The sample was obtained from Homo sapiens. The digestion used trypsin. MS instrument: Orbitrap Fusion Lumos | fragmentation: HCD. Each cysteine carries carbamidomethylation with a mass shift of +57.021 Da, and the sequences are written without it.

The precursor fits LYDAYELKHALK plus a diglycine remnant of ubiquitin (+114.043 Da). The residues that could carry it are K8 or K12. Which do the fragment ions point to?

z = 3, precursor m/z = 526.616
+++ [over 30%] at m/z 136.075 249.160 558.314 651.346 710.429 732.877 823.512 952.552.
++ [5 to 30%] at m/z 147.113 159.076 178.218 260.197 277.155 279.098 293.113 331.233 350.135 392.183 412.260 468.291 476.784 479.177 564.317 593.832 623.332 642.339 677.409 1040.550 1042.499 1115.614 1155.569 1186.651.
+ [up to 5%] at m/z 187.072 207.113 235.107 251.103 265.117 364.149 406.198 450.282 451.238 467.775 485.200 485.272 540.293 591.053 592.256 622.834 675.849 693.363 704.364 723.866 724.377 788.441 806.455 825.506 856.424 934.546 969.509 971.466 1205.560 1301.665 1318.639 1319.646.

K8 is the modified position, so the peptide reads LYDAYELK[GG]HALK. When tested against y1 at 147.113, y2 at 260.197 and y4 at 468.291, the placement at K8 holds and the placement at K12 does not.

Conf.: high
Interpreted peaks: y1 +K = 147.113; y2 +L = 260.197; y3 +A = 331.233; y4 +H = 468.291; y5 +K[GG] = 710.429; y6 +L = 823.512; y6^2 = 412.260; y7 +E = 952.552; y7^2 = 476.784; y8 +Y = 1115.614; y8^2 = 558.314; y9 +A = 1186.651; y9^2 = 593.832; y10^2 +D = 651.346; y11^2 +Y = 732.877; b2 +LY = 277.155; b3 +D = 392.183; b10 = 1318.639; y4-18 = 450.282; y7-18 = 934.546; y7-18^2 = 467.775; y10-18^2 = 642.339; y11-18^2 = 723.866; a2 = 249.160; internal-DA-28 = 159.076; internal-DA = 187.072; internal-AY-28 = 207.113; internal-AY = 235.107; internal-YD-28 = 251.103; internal-YE-28 = 265.117; internal-YD = 279.098; internal-YE = 293.113; internal-YDA = 350.135; internal-AYE = 364.149; internal-YEL = 406.198; internal-K[GG]HA = 451.238; internal-DAYE = 479.177; internal-ELK[GG] = 485.272; Y immonium = 136.075; b10+i = 1319.646